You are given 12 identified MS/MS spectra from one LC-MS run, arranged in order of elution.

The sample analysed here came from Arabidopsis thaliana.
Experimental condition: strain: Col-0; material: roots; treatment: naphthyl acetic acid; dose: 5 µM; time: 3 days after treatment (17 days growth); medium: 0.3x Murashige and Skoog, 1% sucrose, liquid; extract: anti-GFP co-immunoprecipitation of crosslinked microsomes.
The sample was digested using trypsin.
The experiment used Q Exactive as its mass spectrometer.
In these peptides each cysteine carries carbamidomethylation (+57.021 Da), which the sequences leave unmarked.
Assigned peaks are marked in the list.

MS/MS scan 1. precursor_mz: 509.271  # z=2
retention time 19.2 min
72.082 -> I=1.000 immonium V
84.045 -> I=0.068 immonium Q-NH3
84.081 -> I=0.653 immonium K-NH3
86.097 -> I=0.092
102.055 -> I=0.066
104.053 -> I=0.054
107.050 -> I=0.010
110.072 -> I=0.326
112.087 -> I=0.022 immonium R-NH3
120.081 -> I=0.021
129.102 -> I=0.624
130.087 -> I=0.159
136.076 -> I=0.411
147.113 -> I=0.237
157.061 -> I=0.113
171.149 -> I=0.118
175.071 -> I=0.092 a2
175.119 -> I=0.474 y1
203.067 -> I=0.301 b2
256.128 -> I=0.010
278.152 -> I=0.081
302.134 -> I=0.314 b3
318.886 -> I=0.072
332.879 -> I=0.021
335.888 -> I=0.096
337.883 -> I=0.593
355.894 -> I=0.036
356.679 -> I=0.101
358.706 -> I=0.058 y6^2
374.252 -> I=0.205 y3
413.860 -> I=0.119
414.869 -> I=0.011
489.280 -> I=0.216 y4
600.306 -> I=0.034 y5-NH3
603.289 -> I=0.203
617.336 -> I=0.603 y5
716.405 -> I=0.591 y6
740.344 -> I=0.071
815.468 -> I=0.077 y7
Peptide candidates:
1) SDVVQDAKR, very high
Modified residues: none | Calculated mass: 1016.5251 Da | Intensity explained: 56% | Cleavages seen: 6 of 8 | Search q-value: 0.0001

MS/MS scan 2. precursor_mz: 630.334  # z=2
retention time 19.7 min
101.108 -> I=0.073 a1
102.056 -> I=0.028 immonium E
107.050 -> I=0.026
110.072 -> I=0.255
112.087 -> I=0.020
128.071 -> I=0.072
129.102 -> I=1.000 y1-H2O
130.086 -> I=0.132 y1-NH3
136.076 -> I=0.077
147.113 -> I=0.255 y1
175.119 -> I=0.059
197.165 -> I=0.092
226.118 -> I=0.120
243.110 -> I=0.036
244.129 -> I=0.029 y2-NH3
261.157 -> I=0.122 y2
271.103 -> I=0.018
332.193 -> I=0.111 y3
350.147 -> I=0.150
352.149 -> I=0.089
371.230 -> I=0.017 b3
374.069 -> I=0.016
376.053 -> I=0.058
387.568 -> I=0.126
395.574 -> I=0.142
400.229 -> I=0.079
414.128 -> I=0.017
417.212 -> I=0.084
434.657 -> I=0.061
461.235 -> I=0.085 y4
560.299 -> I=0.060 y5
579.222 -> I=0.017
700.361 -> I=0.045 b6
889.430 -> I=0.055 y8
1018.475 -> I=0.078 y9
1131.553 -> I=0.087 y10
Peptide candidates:
1) KLESNQVEANK, very high
Modified residues: none | Calculated mass: 1258.6517 Da | Intensity explained: 57% | Cleavages seen: 8 of 10 | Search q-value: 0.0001

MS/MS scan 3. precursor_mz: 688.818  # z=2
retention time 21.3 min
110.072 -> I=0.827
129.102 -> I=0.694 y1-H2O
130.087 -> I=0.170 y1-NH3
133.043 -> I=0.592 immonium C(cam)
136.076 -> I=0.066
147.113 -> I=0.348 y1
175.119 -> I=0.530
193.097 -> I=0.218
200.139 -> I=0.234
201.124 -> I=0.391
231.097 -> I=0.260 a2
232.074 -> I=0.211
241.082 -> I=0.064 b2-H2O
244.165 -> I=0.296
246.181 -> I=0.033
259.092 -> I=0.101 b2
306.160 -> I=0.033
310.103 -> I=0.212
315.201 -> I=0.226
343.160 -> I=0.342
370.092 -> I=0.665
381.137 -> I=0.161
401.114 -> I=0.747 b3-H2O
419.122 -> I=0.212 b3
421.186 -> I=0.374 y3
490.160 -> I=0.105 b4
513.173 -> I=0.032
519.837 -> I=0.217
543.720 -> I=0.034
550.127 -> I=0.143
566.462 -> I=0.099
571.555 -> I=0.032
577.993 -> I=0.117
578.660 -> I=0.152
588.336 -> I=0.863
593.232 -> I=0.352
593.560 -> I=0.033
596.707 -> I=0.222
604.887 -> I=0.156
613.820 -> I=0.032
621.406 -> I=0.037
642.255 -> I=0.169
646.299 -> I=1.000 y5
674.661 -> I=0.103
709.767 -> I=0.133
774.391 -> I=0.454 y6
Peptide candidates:
1) EECAIKPQNCK, very high
Modified residues: only the fixed ones | Calculated mass: 1375.6224 Da | Intensity explained: 41% | Cleavages seen: 7 of 10 | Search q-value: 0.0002

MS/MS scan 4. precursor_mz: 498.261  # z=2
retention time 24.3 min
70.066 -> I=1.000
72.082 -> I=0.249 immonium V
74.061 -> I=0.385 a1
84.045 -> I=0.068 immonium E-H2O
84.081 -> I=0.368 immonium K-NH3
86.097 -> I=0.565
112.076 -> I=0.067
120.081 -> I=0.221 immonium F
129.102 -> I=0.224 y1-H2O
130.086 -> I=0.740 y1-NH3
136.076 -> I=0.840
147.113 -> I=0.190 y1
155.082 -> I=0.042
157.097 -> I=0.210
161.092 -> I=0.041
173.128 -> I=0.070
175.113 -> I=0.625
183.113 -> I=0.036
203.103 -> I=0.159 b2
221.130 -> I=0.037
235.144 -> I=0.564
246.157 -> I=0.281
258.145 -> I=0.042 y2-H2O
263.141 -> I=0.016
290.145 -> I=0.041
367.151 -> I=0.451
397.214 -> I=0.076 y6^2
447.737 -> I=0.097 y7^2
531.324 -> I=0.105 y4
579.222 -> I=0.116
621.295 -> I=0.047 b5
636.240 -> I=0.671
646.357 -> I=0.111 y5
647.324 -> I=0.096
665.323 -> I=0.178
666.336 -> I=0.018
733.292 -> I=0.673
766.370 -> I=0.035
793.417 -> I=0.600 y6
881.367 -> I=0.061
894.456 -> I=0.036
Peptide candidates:
1) TTFDRVEK, very high
Modified residues: none | Calculated mass: 994.5084 Da | Intensity explained: 35% | Cleavages seen: 6 of 7 | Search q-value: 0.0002

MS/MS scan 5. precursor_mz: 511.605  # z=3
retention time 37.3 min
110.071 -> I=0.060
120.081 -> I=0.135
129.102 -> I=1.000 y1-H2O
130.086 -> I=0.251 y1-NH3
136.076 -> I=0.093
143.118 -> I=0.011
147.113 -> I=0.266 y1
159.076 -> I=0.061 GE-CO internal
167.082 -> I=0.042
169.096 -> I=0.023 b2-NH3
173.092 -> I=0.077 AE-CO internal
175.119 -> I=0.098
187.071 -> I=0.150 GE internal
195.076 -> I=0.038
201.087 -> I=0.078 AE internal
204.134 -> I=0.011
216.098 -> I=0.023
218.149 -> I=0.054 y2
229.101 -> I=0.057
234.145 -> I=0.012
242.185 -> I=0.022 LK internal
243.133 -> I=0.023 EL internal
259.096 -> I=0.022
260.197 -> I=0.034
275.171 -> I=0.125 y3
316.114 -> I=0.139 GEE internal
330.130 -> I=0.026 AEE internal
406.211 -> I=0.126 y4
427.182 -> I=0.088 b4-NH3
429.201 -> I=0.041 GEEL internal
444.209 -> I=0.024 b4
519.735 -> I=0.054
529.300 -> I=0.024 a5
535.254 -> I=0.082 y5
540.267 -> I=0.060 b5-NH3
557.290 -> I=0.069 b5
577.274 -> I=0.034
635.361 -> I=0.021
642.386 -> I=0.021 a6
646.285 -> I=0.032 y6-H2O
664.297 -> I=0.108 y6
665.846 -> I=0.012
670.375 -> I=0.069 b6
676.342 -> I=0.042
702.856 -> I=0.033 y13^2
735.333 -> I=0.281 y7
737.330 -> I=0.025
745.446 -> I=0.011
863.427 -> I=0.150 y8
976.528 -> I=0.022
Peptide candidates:
1) KGEELLKAEEMGAK, very high
Modified residues: none | Calculated mass: 1531.7916 Da | Intensity explained: 80% | Cleavages seen: 11 of 13 | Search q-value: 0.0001 | Organism: Arabidopsis thaliana

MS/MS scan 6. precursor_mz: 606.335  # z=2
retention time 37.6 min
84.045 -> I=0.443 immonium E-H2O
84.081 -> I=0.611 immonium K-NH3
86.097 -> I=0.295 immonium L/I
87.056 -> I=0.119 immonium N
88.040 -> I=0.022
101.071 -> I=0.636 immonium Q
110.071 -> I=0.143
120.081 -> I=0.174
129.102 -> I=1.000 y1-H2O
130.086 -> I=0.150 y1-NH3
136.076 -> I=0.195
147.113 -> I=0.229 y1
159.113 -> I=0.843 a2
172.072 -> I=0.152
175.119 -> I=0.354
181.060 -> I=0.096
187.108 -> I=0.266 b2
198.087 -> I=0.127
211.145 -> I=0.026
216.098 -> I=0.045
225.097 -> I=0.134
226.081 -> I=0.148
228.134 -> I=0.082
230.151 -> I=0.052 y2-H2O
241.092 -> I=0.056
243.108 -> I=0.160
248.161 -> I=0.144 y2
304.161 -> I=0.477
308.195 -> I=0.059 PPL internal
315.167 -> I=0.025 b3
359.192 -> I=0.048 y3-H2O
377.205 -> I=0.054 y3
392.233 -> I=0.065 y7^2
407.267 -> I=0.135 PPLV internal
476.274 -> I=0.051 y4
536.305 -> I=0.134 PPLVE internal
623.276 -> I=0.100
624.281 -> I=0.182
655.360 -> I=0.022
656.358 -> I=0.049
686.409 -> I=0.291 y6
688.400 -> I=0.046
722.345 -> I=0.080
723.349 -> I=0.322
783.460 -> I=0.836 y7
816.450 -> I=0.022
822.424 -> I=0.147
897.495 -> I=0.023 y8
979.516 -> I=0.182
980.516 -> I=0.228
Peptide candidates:
1) SVQNPPLVETK, very high
Modified residues: none | Calculated mass: 1210.6558 Da | Intensity explained: 63% | Cleavages seen: 8 of 10 | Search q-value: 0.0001

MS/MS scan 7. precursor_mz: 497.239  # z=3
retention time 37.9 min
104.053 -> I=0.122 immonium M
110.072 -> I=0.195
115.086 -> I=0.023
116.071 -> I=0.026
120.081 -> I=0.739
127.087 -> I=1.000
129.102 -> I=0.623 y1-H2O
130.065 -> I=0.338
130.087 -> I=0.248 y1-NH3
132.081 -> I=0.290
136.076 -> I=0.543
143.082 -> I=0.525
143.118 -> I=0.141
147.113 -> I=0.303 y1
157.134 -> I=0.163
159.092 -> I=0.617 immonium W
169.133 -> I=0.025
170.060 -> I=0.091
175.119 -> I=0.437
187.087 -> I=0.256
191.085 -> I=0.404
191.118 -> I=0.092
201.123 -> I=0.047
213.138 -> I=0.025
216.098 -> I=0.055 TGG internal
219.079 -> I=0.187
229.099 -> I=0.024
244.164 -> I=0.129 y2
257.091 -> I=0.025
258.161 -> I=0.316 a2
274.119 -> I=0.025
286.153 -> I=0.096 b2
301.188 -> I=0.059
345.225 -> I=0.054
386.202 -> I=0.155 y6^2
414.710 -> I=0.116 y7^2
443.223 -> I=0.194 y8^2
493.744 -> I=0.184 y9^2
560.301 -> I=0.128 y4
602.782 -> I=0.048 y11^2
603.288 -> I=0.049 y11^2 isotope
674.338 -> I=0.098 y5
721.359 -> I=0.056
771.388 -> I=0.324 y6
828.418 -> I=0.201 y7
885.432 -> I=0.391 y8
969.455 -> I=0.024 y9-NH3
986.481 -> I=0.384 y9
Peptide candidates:
1) VWSMTGGPNCRPK, very high
Modified residues: only the fixed ones | Calculated mass: 1488.6966 Da | Intensity explained: 45% | Cleavages seen: 9 of 12 | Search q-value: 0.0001

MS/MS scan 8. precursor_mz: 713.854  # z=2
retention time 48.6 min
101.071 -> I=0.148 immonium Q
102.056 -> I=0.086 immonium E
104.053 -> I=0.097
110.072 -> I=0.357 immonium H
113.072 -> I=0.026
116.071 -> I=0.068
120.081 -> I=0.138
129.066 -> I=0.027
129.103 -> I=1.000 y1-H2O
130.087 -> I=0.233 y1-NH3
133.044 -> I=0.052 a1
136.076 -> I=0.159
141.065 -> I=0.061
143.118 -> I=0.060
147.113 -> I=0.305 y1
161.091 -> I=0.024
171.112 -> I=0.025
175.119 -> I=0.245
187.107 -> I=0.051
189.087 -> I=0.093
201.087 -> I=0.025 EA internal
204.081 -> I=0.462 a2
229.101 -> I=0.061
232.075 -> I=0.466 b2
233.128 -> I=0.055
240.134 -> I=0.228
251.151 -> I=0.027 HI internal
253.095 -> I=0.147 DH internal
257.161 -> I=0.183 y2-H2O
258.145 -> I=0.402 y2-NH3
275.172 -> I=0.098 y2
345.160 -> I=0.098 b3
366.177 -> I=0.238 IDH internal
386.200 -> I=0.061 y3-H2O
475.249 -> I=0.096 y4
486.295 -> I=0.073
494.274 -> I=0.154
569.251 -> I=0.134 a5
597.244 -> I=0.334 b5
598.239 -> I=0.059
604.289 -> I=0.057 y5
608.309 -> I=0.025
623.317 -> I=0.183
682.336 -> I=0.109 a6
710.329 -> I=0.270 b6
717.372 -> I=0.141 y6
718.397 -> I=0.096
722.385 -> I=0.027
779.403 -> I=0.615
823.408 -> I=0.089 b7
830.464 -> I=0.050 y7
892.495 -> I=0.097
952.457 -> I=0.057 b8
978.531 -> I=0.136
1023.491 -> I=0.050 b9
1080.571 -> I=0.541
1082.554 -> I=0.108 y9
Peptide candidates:
1) CAIDHILEAEQK, very high
Modified residues: only the fixed ones | Calculated mass: 1425.6922 Da | Intensity explained: 63% | Cleavages seen: 9 of 11 | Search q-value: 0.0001

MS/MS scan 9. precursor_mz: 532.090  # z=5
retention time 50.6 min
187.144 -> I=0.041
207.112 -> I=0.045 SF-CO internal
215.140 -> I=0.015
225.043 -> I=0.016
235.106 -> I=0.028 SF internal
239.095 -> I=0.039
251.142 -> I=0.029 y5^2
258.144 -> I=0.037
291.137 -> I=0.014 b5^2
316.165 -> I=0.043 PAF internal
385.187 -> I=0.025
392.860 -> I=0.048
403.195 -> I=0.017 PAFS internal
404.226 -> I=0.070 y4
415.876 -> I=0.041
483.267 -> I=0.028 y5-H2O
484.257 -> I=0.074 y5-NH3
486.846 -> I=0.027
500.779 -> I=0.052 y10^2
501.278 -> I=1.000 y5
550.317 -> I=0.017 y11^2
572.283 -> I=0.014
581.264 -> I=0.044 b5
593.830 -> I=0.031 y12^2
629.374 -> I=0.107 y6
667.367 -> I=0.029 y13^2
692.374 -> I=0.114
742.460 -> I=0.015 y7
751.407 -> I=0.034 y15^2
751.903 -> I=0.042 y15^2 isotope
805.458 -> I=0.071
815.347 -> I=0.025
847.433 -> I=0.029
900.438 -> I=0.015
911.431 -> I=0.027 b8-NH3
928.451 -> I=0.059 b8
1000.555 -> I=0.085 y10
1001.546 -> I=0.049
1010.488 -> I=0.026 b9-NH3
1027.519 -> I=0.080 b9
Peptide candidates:
1) KGEEHSFIVKPAFSVGSNLKPSAAR, very high
Modified residues: none | Calculated mass: 2655.4133 Da | Intensity explained: 77% | Cleavages seen: 12 of 24 | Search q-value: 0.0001

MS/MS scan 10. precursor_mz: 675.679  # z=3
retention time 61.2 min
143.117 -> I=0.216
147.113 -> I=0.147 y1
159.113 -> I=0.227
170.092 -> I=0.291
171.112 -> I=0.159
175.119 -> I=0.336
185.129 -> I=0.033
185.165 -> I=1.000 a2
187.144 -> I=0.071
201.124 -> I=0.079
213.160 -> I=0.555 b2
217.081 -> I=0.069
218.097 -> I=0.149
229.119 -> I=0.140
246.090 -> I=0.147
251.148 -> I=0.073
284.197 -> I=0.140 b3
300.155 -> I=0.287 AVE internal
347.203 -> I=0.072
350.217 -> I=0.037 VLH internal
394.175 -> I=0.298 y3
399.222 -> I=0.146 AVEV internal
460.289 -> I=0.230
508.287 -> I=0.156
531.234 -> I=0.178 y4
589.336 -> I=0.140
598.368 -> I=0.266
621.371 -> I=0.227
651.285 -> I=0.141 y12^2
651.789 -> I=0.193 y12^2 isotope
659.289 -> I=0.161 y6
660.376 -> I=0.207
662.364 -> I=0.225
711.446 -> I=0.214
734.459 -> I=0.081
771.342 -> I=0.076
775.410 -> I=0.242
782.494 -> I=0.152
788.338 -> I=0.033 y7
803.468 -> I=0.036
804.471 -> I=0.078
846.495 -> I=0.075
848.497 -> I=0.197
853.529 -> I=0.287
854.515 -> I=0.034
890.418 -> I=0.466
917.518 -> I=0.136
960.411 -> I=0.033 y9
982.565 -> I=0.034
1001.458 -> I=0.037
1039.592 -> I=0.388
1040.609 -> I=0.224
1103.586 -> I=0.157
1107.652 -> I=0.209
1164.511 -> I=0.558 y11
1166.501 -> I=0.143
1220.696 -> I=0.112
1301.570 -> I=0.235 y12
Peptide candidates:
1) VLAVEVLHGFATEGAHCSK, very high
Modified residues: only the fixed ones | Calculated mass: 2024.0149 Da | Intensity explained: 38% | Cleavages seen: 10 of 18 | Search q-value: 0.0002

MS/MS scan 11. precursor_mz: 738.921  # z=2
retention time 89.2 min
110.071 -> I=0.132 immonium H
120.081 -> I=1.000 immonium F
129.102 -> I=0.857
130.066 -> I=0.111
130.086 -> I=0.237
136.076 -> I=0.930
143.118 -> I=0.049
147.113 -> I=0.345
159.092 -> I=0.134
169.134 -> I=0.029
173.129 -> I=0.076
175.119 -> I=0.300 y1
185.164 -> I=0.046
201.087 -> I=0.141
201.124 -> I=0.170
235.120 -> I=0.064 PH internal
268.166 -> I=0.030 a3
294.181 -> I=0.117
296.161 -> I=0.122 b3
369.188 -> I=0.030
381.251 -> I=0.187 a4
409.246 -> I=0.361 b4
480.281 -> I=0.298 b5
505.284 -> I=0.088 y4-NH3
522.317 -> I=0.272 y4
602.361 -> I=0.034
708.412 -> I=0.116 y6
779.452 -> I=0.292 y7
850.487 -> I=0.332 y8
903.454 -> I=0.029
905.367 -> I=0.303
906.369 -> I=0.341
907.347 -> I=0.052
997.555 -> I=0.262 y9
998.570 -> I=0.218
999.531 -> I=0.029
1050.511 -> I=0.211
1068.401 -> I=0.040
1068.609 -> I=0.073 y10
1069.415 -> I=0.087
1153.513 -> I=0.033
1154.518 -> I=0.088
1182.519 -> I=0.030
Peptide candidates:
1) (pyro)-QALLAFAASVPHLR, very high
Modified residues: cyclisation to pyroglutamate on the N-terminus | Calculated mass: 1475.8249 Da | Intensity explained: 45% | Cleavages seen: 8 of 13 | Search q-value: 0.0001

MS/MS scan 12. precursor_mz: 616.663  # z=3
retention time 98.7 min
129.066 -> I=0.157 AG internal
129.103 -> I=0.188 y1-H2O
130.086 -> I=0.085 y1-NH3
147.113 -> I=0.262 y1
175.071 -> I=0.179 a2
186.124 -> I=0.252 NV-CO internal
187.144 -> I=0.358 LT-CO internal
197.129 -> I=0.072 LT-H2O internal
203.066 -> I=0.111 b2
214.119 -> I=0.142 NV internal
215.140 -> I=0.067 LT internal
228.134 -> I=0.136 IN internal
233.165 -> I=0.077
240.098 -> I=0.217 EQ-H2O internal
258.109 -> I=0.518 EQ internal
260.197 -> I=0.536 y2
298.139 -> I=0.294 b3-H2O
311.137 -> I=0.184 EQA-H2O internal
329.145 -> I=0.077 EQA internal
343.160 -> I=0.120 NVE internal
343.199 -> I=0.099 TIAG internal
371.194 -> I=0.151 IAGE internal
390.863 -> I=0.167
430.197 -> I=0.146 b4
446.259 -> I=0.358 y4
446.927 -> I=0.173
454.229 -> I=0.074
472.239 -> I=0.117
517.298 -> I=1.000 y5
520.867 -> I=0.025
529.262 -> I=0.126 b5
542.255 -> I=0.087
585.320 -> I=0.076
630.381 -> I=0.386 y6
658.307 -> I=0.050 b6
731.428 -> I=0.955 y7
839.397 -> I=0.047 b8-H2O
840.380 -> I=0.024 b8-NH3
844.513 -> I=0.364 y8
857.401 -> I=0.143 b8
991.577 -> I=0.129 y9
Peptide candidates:
1) DSINVEQAFLTIAGEIK, very high
Modified residues: none | Calculated mass: 1846.9676 Da | Intensity explained: 91% | Cleavages seen: 12 of 16 | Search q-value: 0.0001 | Organism: Arabidopsis thaliana